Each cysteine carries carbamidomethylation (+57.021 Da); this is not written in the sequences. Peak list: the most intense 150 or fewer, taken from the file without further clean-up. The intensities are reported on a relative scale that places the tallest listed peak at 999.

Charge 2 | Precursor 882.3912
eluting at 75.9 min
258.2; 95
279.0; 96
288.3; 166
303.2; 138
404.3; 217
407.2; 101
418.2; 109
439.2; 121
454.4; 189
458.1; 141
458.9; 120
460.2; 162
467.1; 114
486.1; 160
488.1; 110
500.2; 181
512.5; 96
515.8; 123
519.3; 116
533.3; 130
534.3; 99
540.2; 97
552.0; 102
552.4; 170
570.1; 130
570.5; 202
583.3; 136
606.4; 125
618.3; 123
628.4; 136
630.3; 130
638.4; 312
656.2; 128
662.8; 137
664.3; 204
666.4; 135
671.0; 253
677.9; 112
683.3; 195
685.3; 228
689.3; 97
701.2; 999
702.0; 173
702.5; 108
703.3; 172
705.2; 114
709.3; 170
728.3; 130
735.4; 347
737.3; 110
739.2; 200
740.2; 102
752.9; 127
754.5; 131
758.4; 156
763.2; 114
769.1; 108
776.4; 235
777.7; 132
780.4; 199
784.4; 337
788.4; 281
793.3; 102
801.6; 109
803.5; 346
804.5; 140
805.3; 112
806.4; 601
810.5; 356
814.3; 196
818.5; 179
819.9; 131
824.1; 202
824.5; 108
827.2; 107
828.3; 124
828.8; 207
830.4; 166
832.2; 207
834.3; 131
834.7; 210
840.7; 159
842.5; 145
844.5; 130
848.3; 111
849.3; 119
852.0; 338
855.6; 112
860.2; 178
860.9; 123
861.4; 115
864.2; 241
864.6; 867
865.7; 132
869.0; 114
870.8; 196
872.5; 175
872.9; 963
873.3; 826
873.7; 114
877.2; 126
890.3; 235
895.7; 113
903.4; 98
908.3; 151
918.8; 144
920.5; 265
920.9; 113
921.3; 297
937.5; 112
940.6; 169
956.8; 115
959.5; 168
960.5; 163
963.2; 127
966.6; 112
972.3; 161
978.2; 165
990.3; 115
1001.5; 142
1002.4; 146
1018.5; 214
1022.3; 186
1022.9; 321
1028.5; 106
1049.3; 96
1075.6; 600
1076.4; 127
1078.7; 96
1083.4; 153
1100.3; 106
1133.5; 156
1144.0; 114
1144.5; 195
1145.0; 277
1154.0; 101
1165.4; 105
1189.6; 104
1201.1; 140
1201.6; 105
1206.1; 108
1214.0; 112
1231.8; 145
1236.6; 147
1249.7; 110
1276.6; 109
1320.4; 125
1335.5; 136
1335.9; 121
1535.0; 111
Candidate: TQAQEEAEAAAMEAASR [probable, 90%]
Modifications: none | Formula: C69H114N22O30S | Share of listed intensity explained: 10% | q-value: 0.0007 | From protein: WW domain-containing protein (AB1Y20_002640, A0AB34J9M6) | Protein positions: 1649-1665 | Species: Prymnesium parvum | Observed mass: 1762.768 Da
Peak assignments: 404.3 = y4 | 533.3 = y5 | 664.3 = y6 | 735.4 = y7 | 758.4 = b7 | 806.4 = y8 | 873.3 = precursor-H2O^2 | 1335.5 = y13

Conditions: The biological material was derived from Prymnesium parvum. The sample: strain: 12B1; material: lyophilized cell pellet; extract: tryptic peptides (urea/SDS lysate). Proteins were cut into peptides with trypsin. Which instrument and fragmentation? Orbitrap Fusion and CID. Expect fragment mass errors of up to 0.5 m/z.